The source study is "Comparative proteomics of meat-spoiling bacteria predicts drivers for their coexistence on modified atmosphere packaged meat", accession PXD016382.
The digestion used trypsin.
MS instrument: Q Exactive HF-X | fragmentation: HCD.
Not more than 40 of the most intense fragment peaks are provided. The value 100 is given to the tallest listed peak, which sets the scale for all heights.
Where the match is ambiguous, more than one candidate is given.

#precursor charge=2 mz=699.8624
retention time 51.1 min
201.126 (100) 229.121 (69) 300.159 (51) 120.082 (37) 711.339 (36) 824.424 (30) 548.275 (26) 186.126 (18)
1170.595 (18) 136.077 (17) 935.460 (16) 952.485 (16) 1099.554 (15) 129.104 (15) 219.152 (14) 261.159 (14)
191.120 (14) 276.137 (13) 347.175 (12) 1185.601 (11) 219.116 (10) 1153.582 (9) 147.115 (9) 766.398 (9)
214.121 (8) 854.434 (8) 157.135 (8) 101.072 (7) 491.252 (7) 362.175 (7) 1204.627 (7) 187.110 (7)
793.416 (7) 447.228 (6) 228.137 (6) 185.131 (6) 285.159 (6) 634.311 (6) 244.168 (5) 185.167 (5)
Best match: DIAFQLYGTENK
P(correct): 0.90
Elemental formula: C63H95N15O21 | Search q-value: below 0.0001 | Neutral mass: 1397.710 Da | Order taken from the database: D1-I2, T9-E10
What each peak is: 147.115: y(1), 261.159: y(2), 491.252: y(4), 548.275: y(5), 711.339: y(6), 824.424: y(7), 952.485: y(8), 1099.554: y(9), 1170.595: y(10), 229.121: b(2), 300.159: b(3), 447.228: b(4), 129.104: y(1)-H2O, 935.460: y(8)-NH3, 201.126: a(2), 157.135: int IA-CO, 185.131: int IA, 191.120: int AF-CO, 219.116: int AF, 276.137: int FQ, 347.175: int AFQ, 101.072: imm. Q, 120.082: imm. F, 136.077: imm. Y